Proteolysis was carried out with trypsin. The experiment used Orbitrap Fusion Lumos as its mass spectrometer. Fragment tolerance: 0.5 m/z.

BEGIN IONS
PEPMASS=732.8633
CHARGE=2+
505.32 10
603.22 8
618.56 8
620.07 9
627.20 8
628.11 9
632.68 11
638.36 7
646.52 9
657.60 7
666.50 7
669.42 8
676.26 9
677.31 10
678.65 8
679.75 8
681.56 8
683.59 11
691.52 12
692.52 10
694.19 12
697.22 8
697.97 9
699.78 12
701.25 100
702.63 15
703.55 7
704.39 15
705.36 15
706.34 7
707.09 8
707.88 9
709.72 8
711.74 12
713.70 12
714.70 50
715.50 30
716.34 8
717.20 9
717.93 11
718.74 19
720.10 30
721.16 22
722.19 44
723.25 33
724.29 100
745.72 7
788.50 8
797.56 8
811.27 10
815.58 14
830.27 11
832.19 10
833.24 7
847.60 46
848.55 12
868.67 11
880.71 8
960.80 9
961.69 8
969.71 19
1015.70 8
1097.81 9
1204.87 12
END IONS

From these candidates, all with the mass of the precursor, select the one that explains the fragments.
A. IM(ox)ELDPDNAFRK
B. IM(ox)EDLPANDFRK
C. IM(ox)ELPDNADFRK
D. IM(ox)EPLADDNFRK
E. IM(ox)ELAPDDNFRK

B, that is, IM(ox)EDLPANDFRK. Matches among the b and y ions: 8 for A, 10 for B, 5 for C, 5 for D and 5 for E.

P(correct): 0.90
Fragment matches: 505.32 = b4 | 603.22 = y10^2 | 618.56 = b5 | 724.29 = precursor-18^2 | 847.60 = y7 | 848.55 = y7 isotope | 960.80 = y8 | 1015.70 = b9 | 1204.87 = y10